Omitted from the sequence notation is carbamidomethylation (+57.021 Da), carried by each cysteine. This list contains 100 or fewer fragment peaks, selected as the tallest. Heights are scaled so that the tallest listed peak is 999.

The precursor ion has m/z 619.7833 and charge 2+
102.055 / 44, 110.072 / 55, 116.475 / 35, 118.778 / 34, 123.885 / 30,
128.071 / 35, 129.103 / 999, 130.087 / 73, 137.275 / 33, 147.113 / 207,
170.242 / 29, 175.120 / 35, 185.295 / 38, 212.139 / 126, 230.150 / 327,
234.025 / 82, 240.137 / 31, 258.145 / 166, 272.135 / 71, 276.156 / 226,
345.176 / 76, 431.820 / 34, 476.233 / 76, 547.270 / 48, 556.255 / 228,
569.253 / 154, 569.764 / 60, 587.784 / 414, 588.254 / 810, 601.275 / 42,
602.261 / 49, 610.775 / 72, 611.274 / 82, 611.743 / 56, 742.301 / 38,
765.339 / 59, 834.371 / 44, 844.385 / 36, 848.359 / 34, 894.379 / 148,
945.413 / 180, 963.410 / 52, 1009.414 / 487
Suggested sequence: TKDEM[Oxidation]AAAEEK (99%)
Elemental formula: C49H83N13O22S; Error: +1.9 ppm; Matched intensity: 69%; Bond coverage: 9 of 10; From protein: E3 ubiquitin-protein ligase RNF213 (RNF213, Q63HN8); Residues: 317-327; Species: Homo sapiens; Observed mass: 1237.552 Da
Assignments:
- 147.113: y1
- 276.156: y2
- 476.233: y4
- 547.270: y5
- 765.339: y7
- 894.379: y8
- 1009.414: y9
- 569.253: y10++
- 230.150: b2
- 345.176: b3
- 834.371: b8
- 963.410: b9
- 129.103: y1-H2O
- 130.087: y1-NH3
- 258.145: y2-H2O
- 601.275: y6-NH3
- 212.139: b2-H2O
- 945.413: b9-H2O
- 587.784: precursor-CH4SO++
- 610.775: precursor-H2O++
- 611.274: precursor-NH3++
- 102.055: Imm-E

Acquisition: Organism of origin: Homo sapiens. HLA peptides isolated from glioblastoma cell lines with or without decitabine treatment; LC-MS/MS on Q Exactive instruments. Sample details: material: glioblastoma cell line cells. Tandem mass spectra were obtained by HCD.